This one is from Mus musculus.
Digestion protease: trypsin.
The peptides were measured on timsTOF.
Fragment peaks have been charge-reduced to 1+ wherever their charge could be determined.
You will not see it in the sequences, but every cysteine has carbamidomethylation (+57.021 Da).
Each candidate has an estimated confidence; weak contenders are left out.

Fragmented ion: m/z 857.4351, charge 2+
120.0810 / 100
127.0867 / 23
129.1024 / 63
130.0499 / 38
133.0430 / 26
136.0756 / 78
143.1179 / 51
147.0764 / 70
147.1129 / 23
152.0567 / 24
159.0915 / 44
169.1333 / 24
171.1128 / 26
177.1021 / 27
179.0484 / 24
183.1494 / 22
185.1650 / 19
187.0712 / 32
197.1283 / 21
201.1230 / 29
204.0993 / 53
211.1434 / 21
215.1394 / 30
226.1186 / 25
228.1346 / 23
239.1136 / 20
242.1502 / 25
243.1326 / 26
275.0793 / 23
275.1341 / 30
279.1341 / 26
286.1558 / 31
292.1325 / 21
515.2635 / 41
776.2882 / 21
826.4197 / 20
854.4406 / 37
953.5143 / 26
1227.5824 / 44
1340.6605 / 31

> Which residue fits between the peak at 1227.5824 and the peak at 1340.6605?
The difference is 113.0781, which corresponds to leucine or isoleucine (L/I), residue mass 113.0841.

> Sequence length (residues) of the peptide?
The peptide is 15 residues long.

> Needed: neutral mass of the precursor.
1712.856 Da [(m/z − 1.00728) × 2].

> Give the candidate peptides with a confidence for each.
1. HTYLPLEVCNIVAGQ: 99%

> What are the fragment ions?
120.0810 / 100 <?>
127.0867 / 23 <?>
129.1024 / 63 <?>
130.0499 / 38 <y(1)-NH3>
133.0430 / 26 <imm. C(cam)>
136.0756 / 78 <imm. Y>
143.1179 / 51 <?>
147.0764 / 70 <y(1)>
147.1129 / 23 <?>
152.0567 / 24 <?>
159.0915 / 44 <?>
169.1333 / 24 <?>
171.1128 / 26 <?>
177.1021 / 27 <?>
179.0484 / 24 <?>
183.1494 / 22 <?>
185.1650 / 19 <?>
187.0712 / 32 <y(2)-NH3>
197.1283 / 21 <?>
201.1230 / 29 <?>
204.0993 / 53 <y(2)>
211.1434 / 21 <?>
215.1394 / 30 <?>
226.1186 / 25 <?>
228.1346 / 23 <int(VAG)>
239.1136 / 20 <b(2)>
242.1502 / 25 <?>
243.1326 / 26 <?>
275.0793 / 23 <?>
275.1341 / 30 <y(3)>
279.1341 / 26 <?>
286.1558 / 31 <?>
292.1325 / 21 <?>
515.2635 / 41 <b(4)>
776.2882 / 21 <?>
826.4197 / 20 <?>
854.4406 / 37 <b(7)>
953.5143 / 26 <b(8)>
1227.5824 / 44 <b(10)>
1340.6605 / 31 <b(11)>

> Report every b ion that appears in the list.
b2, b4, b7, b8, b10 and b11.